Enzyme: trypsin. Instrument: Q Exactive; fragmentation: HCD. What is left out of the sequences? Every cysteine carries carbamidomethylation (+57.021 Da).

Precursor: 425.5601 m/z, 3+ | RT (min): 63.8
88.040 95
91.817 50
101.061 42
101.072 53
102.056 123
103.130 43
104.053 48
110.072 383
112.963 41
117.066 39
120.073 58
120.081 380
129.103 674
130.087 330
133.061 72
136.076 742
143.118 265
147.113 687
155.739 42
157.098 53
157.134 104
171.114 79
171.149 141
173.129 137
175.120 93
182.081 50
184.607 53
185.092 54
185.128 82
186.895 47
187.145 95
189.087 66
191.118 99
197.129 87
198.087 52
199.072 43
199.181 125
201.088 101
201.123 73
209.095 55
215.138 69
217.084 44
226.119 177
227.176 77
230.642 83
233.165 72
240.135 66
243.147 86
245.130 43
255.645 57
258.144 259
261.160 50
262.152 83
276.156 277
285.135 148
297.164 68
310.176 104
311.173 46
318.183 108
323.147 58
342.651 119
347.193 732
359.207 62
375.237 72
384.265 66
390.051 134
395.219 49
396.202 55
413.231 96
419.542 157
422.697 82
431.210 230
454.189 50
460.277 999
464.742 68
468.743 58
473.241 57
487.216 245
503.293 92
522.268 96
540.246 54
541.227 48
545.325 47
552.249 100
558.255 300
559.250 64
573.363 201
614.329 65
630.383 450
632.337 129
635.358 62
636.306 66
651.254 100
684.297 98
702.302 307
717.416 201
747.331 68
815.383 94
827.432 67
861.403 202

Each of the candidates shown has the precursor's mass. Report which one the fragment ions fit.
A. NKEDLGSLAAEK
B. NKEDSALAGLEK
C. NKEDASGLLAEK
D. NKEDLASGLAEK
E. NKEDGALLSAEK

Result: C, NKEDASGLLAEK. Matched ions (b and y): 6 for A, 6 for B, 16 for C, 9 for D and 6 for E.

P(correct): 0.99
What each peak is: [(147.113, "y1"), (276.156, "y2"), (347.193, "y3"), (460.277, "y4"), (230.642, "y4^2+"), (573.363, "y5"), (630.383, "y6"), (717.416, "y7"), (359.207, "y7^2+"), (243.147, "b2"), (487.216, "b4"), (558.255, "b5"), (323.147, "b6^2+"), (702.302, "b7"), (815.383, "b8"), (464.742, "b9^2+"), (129.103, "y1-H2O"), (130.087, "y1-NH3"), (258.144, "y2-H2O"), (226.119, "b2-NH3"), (540.246, "b5-H2O"), (541.227, "b5-NH3"), (684.297, "b7-H2O"), (342.651, "b7-H2O^2+"), (143.118, "internal GL-CO"), (157.134, "internal LA-CO"), (171.114, "internal GL"), (185.128, "internal LA"), (199.181, "internal LL-CO"), (201.088, "internal AE"), (227.176, "internal LL"), (88.040, "imm(D)"), (102.056, "imm(E)")]